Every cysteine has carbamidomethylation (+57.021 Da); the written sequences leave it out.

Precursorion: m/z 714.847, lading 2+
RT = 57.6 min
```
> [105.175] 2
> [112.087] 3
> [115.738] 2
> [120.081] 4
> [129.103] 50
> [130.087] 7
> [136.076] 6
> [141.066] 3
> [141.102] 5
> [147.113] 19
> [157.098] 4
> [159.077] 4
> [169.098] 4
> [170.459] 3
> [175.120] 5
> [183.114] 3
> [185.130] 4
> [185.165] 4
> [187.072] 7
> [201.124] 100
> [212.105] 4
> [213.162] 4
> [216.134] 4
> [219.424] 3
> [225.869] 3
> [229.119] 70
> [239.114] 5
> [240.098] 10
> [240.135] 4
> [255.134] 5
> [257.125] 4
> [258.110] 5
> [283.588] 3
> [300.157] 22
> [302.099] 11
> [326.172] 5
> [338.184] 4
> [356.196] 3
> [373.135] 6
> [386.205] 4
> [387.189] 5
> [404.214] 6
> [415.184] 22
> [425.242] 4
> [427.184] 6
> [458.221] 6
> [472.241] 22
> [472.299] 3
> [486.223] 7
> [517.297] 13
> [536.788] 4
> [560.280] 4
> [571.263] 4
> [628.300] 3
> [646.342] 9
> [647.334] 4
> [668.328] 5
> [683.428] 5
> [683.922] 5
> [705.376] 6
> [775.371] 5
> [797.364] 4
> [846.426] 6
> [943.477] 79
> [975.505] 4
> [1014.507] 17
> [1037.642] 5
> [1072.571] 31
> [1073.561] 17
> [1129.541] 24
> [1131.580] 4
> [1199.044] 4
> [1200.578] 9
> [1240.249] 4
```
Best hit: DLADAPAEELQEK [0.99]
Modifications: none
Matched intensity: 70%
Backbone bonds with an ion: 9 of 12
Order not shown by the fragments: D1-L2, A7-E8, Q11-E12
Fragment matches: 129.10 -> y1-H2O | 130.09 -> y1-NH3 | 141.10 -> int AP-CO | 147.11 -> y1 | 159.08 -> int AD-CO | 169.10 -> int AP | 185.13 -> int LA | 187.07 -> int AD | 201.12 -> a2 | 229.12 -> b2 | 240.10 -> int QE-H2O | 240.14 -> int APA | 258.11 -> int QE | 300.16 -> b3 | 386.21 -> y3-H2O | 387.19 -> y3-NH3 | 404.21 -> y3 | 415.18 -> b4 | 427.18 -> int PAEE | 472.24 -> y8 2+ | 486.22 -> b5 | 517.30 -> y4 | 646.34 -> y5 | 668.33 -> int PAEELQ | 846.43 -> y7 | 943.48 -> y8 | 1014.51 -> y9 | 1129.54 -> y10 | 1200.58 -> y11

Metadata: The sample was sourced from Homo sapiens. Sample conditions: treatment: SP1 motif DNA; method: label-free; reduction/alkylation: TCEP and MMTS. Proteins were proteolysed with trypsin. Acquired with HCD fragmentation.